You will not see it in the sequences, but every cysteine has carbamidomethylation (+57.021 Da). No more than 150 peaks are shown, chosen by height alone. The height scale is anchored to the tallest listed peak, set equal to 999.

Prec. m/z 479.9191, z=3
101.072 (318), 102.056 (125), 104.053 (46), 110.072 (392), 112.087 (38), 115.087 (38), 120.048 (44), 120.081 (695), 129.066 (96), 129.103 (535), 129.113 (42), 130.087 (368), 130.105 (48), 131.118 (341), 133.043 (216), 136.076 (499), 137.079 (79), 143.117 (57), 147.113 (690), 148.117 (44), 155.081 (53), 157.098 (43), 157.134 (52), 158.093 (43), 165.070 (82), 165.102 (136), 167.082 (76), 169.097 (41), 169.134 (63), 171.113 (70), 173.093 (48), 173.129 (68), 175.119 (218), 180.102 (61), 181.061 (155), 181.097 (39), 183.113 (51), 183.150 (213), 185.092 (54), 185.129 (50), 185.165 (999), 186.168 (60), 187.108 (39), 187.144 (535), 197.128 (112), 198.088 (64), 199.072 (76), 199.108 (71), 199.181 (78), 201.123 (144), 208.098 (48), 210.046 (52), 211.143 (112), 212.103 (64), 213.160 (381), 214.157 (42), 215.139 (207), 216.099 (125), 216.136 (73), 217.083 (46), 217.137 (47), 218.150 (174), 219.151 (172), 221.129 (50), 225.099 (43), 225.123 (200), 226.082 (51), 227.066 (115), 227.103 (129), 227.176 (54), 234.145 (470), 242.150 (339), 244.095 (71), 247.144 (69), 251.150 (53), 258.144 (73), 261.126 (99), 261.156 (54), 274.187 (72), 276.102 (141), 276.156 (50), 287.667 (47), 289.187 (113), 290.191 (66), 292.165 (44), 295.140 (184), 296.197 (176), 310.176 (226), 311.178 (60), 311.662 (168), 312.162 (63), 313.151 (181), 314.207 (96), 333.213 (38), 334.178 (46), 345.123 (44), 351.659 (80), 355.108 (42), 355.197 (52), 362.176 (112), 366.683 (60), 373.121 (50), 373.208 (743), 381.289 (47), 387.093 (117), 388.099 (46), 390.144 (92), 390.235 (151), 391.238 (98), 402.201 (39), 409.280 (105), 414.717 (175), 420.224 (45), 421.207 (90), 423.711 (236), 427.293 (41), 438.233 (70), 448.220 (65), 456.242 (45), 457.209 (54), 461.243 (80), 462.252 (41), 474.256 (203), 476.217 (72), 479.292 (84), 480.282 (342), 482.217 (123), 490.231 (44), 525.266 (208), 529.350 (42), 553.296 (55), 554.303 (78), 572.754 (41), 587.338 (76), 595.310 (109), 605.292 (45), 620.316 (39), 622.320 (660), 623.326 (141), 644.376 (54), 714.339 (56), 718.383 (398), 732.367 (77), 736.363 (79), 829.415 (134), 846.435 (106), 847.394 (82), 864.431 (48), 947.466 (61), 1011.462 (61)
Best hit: IVTIM(ox)QNPSQYK [99%]
Bond coverage: 9 of 11 | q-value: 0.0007 | Neutral mass: 1436.735 Da
Marked peaks: 101.072 imm(Q), 104.053 imm(M), 129.103 y1-H2O, 130.087 y1-NH3, 130.105 y1-H2O isotope, 136.076 imm(Y), 137.079 imm(Y) isotope, 147.113 y1, 148.117 y1 isotope, 185.165 a2, 186.168 a2 isotope, 213.160 b2, 292.165 y2-H2O, 295.140 int(PSQ-H2O), 296.197 b3-H2O, 310.176 y2, 311.178 y2 isotope, 311.662 y5++, 312.162 y5++ isotope, 313.151 int(PSQ), 314.207 b3, 362.176 int(TIM(ox)), 390.144 int(M(ox)QN), 409.280 b4-H2O, 420.224 y3-H2O, 421.207 y3-NH3, 423.711 y7-H2O++, 427.293 b4, 438.233 y3, 461.243 int(VTIM(ox)), 476.217 int(PSQY), 490.231 int(TIM(ox)Q), 525.266 y4, 605.292 y5-NH3, 622.320 y5, 623.326 y5 isotope, 736.363 y6, 847.394 y7-NH3, 1011.462 y8

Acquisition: The study covers Caenorhabditis elegans and Homo sapiens. The digest was prepared with trypsin. How were the spectra acquired? On Q Exactive HF, using HCD.